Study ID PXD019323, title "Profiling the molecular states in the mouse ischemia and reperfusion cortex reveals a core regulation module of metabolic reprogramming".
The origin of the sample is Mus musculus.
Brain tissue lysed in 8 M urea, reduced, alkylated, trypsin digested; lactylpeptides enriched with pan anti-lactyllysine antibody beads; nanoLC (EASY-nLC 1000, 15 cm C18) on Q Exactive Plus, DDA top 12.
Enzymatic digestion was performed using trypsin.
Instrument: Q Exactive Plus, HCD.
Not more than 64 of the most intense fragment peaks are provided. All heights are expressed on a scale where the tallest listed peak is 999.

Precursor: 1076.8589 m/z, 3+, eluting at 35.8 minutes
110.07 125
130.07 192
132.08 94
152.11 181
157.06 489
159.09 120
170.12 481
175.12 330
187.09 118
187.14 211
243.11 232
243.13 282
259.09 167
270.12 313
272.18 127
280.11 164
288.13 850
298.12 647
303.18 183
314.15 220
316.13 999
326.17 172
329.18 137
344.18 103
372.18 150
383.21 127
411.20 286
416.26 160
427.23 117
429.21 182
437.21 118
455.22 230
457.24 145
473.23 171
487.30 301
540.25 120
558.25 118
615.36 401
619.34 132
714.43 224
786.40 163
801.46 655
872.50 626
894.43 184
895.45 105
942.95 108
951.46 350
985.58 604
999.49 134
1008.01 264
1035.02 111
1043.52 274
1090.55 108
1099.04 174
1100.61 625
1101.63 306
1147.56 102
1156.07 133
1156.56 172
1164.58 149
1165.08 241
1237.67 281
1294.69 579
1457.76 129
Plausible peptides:
1. EWIEEK[hydroxyisobutyryl]NQALNTDNYGHDLASVQALQR: 0.90
Calculated monoisotopic mass: 3227.5483 Da; Mass error: +2.0 ppm; Matched intensity: 79%; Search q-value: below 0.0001; Precursor neutral mass: 3227.555 Da; Order not fixed by the main ion series: E1-W2, E5-K6, N7-Q8, T12-D13
Assignments:
- 110.07: imm. H
- 159.09: imm. W
- 175.12: y1
- 243.11: int(NQ)
- 243.13: int(IE)
- 259.09: int(EE)
- 288.13: a2
- 298.12: b2-H2O
- 303.18: y2
- 314.15: int(NQA)
- 316.13: b2
- 326.17: int(EK[hydroxyisobutyryl]-H2O)
- 329.18: int(K[hydroxyisobutyryl]N)
- 344.18: int(EK[hydroxyisobutyryl])
- 372.18: int(IEE)
- 411.20: b3-H2O
- 416.26: y3
- 427.23: int(NQAL)
- 429.21: b3
- 455.22: int(EEK[hydroxyisobutyryl]-H2O)
- 457.24: int(K[hydroxyisobutyryl]NQ)
- 473.23: int(EEK[hydroxyisobutyryl])
- 487.30: y4
- 540.25: b4-H2O
- 558.25: b4
- 615.36: y5
- 619.34: y11++
- 714.43: y6
- 786.40: y14++
- 801.46: y7
- 872.50: y8
- 894.43: y16++
- 942.95: y17-NH3++
- 951.46: y17++
- 985.58: y9
- 999.49: y18-NH3++
- 1008.01: y18++
- 1035.02: y19-NH3++
- 1043.52: y19++
- 1099.04: y20-NH3++
- 1100.61: y10
- 1156.07: y21-NH3++
- 1164.58: y21++
- 1165.08: y21++ 13C
- 1237.67: y11
- 1294.69: y12
- 1457.76: y13